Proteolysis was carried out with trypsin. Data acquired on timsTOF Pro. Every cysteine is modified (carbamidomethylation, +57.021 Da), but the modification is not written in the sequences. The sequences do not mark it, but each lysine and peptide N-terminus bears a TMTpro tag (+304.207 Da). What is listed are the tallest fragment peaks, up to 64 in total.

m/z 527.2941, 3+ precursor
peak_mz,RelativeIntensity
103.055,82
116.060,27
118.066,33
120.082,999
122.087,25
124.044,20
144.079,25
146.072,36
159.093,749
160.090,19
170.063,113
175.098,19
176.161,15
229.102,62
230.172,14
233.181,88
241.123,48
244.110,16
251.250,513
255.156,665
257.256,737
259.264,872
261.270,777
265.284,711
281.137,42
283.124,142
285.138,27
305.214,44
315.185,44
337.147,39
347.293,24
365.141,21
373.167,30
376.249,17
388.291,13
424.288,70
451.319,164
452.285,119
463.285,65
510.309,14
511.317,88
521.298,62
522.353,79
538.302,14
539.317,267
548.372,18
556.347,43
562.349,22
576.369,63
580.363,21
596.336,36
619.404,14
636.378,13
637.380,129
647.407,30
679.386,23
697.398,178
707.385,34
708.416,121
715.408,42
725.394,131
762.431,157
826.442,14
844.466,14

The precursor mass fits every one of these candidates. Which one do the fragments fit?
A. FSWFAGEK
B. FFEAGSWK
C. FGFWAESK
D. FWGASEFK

Candidate A. Matches (b and y ions) = 8 for A, 2 for B, 2 for C and 2 for D.

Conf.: firm, 99%
Peaks accounted for:
120.082	Imm-F
159.093	Imm-W
305.214	intact tag
424.288	a(1)
451.319	y(1)
452.285	b(1)
511.317	a(2)
521.298	y(6)++
539.317	b(2)
562.349	y(2)-H2O
580.363	y(2)
637.380	y(3)
697.398	a(3)
707.385	b(3)-H2O
708.416	y(4)
725.394	b(3)